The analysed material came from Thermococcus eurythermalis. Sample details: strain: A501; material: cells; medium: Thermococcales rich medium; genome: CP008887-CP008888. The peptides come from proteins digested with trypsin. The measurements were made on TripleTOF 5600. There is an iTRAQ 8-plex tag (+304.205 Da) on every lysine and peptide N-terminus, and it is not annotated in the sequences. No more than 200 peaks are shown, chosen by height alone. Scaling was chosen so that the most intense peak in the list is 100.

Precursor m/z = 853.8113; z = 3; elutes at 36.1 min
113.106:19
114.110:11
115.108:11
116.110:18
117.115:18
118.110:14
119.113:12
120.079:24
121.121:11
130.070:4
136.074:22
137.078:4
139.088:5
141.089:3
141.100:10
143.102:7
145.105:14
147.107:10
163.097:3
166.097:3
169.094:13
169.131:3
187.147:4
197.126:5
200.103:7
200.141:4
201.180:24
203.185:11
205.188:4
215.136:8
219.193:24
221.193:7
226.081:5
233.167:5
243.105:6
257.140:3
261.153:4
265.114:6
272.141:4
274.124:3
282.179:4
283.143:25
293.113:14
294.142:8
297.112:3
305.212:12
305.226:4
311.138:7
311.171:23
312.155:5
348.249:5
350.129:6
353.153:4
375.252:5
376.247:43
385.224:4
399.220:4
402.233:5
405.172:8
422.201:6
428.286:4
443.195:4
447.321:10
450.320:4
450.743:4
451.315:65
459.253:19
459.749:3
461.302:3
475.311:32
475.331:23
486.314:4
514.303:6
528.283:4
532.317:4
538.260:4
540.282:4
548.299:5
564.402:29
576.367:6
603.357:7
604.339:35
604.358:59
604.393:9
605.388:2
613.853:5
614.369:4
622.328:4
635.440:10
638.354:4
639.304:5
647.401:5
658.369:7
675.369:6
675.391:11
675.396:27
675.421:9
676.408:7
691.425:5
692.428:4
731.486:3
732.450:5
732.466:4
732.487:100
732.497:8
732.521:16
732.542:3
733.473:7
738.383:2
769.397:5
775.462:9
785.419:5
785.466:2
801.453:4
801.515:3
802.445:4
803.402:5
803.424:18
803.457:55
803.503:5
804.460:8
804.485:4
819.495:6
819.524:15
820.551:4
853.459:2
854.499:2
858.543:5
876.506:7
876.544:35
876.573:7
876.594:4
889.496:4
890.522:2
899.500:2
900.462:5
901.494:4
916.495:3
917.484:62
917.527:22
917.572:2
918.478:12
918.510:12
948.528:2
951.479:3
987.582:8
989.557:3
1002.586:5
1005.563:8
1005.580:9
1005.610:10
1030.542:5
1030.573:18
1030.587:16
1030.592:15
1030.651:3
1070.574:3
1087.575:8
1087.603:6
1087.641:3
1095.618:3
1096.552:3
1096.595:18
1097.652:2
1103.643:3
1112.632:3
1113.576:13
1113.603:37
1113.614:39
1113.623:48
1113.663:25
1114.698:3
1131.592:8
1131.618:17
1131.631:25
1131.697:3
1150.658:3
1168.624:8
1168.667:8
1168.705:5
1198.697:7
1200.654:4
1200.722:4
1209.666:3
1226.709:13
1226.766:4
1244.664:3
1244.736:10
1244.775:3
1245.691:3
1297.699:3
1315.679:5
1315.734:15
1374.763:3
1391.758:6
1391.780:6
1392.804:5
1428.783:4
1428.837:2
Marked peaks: 451.315 y1 +K, 564.402 y2 +L, 635.440 y3 +A, 732.487 y4 +P, 819.524 y5 +S, 876.544 y6 +G, 1005.580 y7 +E, 1168.667 y8 +Y, 1315.734 y9 +F, 658.369 y9^2, 1428.783 y10 +I, 376.247 b1 +A, 475.311 b2 +V, 604.358 b3 +E, 675.396 b4 +A, 803.457 b5 +Q, 917.484 b6 +N, 1030.587 b7 +L, 1131.631 b8 +T, 1244.736 b9 +I, 1391.780 b10 +F, 801.515 y5-18, 858.543 y6-18, 987.582 y7-18, 1150.658 y8-18, 1297.699 y9-18, 899.500 b6-18, 900.462 b6-17, 1113.623 b8-18, 1226.709 b9-18, 1374.763 b10-17, 348.249 a1, 447.321 a2, 576.367 a3, 647.401 a4, 775.462 a5, 1002.586 a7, 200.103 AQ internal, 282.179 PAL internal, 283.143 FY-28 internal, 293.113 YE internal, 311.138 FY internal, 136.074 Y immonium, 305.212 tag ion, 113.106 reporter ion, 114.110 reporter ion, 115.108 reporter ion, 116.110 reporter ion, 117.115 reporter ion, 118.110 reporter ion, 119.113 reporter ion, 121.121 reporter ion, 137.078 Y immonium iso1, 804.460 b5 iso1
Proposed peptide: AVEAQNLTIFYEGSPALK - 0.99
Formula: C103[13C]14H187N27[15N]2O34; Theoretical neutral mass: 2558.4206 Da; Error: -3.3 ppm; Backbone bonds with an ion: 17 of 17; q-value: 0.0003; Taxon: Thermococcus eurythermalis; Neutral mass: 2558.412 Da